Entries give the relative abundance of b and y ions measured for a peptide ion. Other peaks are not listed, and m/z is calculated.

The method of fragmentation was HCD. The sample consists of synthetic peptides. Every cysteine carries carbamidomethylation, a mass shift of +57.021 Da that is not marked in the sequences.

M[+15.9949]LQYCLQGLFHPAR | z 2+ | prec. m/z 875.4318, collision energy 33
175.119;21 (y1)
246.156;7 (y2)
261.127;26 (b2)
343.209;100 (y3)
389.185;54 (b3)
480.268;43 (y4)
552.249;9 (b4)
627.336;34 (y5)
740.420;14 (y6)
797.442;69 (y7)
925.500;52 (y8)
1038.584;48 (y9)

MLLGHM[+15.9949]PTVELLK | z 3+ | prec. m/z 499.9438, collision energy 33
147.113;59 (y1)
245.132;32 (b2)
260.197;31 (y2)
373.281;20 (y3)
400.250;8 (y7^2)
502.324;10 (y4)
542.297;35 (y9^2)
570.808;29 (y10^2)
601.392;8 (y5)
627.350;42 (y11^2)
683.892;12 (y12^2)
799.492;100 (y7)
946.528;26 (y8)

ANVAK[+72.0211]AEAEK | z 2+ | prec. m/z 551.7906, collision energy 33
147.113;17 (y1)
186.087;99 (b2)
276.155;4 (y2)
285.156;23 (b3)
347.193;16 (y3)
356.193;6 (b4)
374.198;4 (y6^2)
409.716;5 (y7^2)
459.251;3 (y8^2)
476.235;11 (y4)
547.272;39 (y5)
747.388;58 (y6)
756.389;3 (b7)
818.425;100 (y7)
917.494;32 (y8)
1031.537;4 (y9)

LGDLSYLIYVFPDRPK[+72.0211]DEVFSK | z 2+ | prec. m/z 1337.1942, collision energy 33
147.113;28 (y1)
234.145;44 (y2)
286.140;63 (b3)
381.213;53 (y3)
399.224;27 (b4)
480.282;15 (y4)
486.256;18 (b5)
649.319;43 (b6)
762.403;39 (b7)
875.464;14 (b15^2)
875.487;14 (b8)
1021.520;15 (y8)
1177.621;45 (y9)
1389.701;100 (y11)
1536.769;71 (y12)
1635.838;40 (y13)
1798.901;54 (y14)
1911.985;21 (y15)

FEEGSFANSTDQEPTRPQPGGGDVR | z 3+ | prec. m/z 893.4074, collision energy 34
175.119;16 (y1)
274.187;100 (y2)
277.118;34 (b2)
406.161;6 (b3)
618.826;27 (y12^2)
657.331;8 (y7)
683.347;5 (y13^2)
747.376;39 (y14^2)
804.890;6 (y15^2)
855.414;11 (y16^2)
882.443;12 (y9)
898.930;15 (y17^2)
955.951;35 (y18^2)
991.470;27 (y19^2)
1065.004;23 (y20^2)
1108.520;15 (y21^2)
1137.031;22 (y22^2)
1201.552;16 (y23^2)

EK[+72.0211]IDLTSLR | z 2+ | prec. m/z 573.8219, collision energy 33
175.119;20 (y1)
288.203;5 (y2)
295.187;1 (y5^2)
330.166;24 (b2)
375.235;14 (y3)
443.250;3 (b3)
476.283;33 (y4)
589.367;48 (y5)
704.394;100 (y6)
817.478;100 (y7)
1017.594;2 (y8)

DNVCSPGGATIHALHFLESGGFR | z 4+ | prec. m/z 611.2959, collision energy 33
175.119;7 (y1)
230.077;100 (b2)
322.187;6 (y2)
329.146;23 (b3)
379.209;1 (y3)
436.230;7 (y4)
457.570;1 (y12^3)
489.176;1 (b4)
523.262;25 (y5)
525.262;17 (y9^2)
571.634;1 (y16^3)
581.804;2 (y10^2)
590.641;4 (y17^3)
617.322;12 (y11^2)
622.992;53 (y18^3)
652.003;8 (y19^3)
652.305;27 (y6)
685.852;22 (y12^2)
742.394;9 (y13^2)
765.389;29 (y7)
792.918;13 (y14^2)
828.436;11 (y15^2)
856.947;16 (y16^2)
885.458;45 (y17^2)
912.457;35 (y8)
933.984;50 (y18^2)
977.500;7 (y19^2)
1049.516;29 (y9)
1057.516;1 (y20^2)
1162.600;21 (y10)
1233.637;20 (y11)
1370.696;16 (y12)
1483.781;2 (y13)

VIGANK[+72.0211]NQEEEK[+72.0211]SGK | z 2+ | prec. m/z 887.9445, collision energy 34
147.113;17 (y1)
204.134;67 (y2)
213.160;64 (b2)
270.181;62 (b3)
291.166;100 (y3)
341.218;11 (b4)
455.261;11 (b5)
491.282;66 (y4)
620.325;49 (y5)
655.377;6 (b6)
660.818;7 (y10^2)
749.368;46 (y6)
769.420;5 (b7)
838.410;5 (y14^2)
878.410;59 (y7)
1006.469;43 (y8)
1120.512;100 (y9)
1320.628;27 (y10)
1434.671;30 (y11)
1505.708;6 (y12)
1562.729;46 (y13)

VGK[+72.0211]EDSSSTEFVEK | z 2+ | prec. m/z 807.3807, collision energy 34
147.113;19 (y1)
157.097;6 (b2)
276.155;22 (y2)
357.213;81 (b3)
375.224;29 (y3)
486.256;13 (b4)
522.292;32 (y4)
651.335;14 (y5)
729.336;8 (y12^2)
752.383;15 (y6)
839.415;25 (y7)
926.447;28 (y8)
1013.479;57 (y9)
1128.505;100 (y10)
1239.538;25 (b11)
1257.548;70 (y11)
1514.686;10 (y13)

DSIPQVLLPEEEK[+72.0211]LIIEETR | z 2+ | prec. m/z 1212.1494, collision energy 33
175.119;3 (y1)
276.167;6 (y2)
316.150;1 (b3)
405.209;4 (y3)
534.252;6 (y4)
541.262;2 (b5)
640.330;5 (b6)
647.336;7 (y5)
753.414;4 (b7)
760.420;5 (y6)
779.404;1 (y12^2)
835.946;1 (y13^2)
866.498;1 (b8)
873.504;4 (y7)
1073.620;4 (y8)
1202.663;4 (y9)
1331.705;5 (y10)
1460.748;3 (y11)
1557.801;100 (y12)
1670.885;20 (y13)
1783.969;16 (y14)
1883.037;3 (y15)

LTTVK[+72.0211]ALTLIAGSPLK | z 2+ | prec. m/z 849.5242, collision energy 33
147.113;10 (y1)
215.139;15 (b2)
260.197;3 (y2)
316.187;9 (b3)
357.250;43 (y3)
415.255;7 (b4)
444.282;13 (y4)
501.303;26 (y5)
572.340;41 (y6)
599.376;6 (b11^2)
615.371;4 (b5)
685.424;28 (y7)
798.508;21 (y8)
799.492;13 (b7)
899.556;56 (y9)
900.540;29 (b8)
1012.640;53 (y10)
1013.624;33 (b9)
1083.677;100 (y11)
1283.793;76 (y12)
1382.862;14 (y13)
1483.909;8 (y14)

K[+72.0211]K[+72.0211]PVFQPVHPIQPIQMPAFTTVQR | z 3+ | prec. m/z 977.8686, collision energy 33
175.119;18 (y1)
201.123;7 (b2^2)
401.239;74 (b2)
402.246;21 (y3)
460.253;5 (y8^2)
498.292;9 (b3)
503.294;6 (y4)
604.341;9 (y5)
751.410;6 (y6)
872.488;6 (b6)
919.500;82 (y8)
932.499;11 (y16^2)
1030.559;28 (y18^2)
1050.540;29 (y9)
1168.123;18 (y20^2)
1178.599;30 (y10)
1217.657;5 (y21^2)
1266.183;99 (y22^2)
1291.683;10 (y11)
1388.735;81 (y12)
1516.794;17 (y13)
1726.931;100 (y15)
1863.990;10 (y16)

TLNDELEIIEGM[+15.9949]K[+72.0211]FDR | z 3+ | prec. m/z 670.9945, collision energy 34
175.119;52 (y1)
215.139;40 (b2)
290.146;24 (y2)
319.169;5 (y4^2)
329.182;10 (b3)
392.687;4 (y5^2)
421.197;7 (y6^2)
437.214;40 (y3)
444.209;15 (b4)
485.719;3 (y7^2)
542.261;3 (y8^2)
573.251;16 (b5)
637.330;43 (y4)
686.336;18 (b6)
784.366;12 (y5)
815.378;38 (b7)
841.387;88 (y6)
928.462;19 (b8)
970.430;100 (y7)
1041.546;8 (b9)
1083.514;36 (y8)
1196.598;12 (y9)
1325.641;5 (y10)

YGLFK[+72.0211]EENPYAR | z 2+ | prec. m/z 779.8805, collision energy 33
175.119;21 (y1)
221.092;34 (b2)
246.156;5 (y2)
334.176;30 (b3)
481.245;2 (b4)
506.272;42 (y4)
539.762;5 (y8^2)
613.296;8 (y9^2)
620.315;30 (y5)
749.358;42 (y6)
878.400;100 (y7)
1078.516;88 (y8)
1225.585;51 (y9)
1338.669;5 (y10)
1395.690;10 (y11)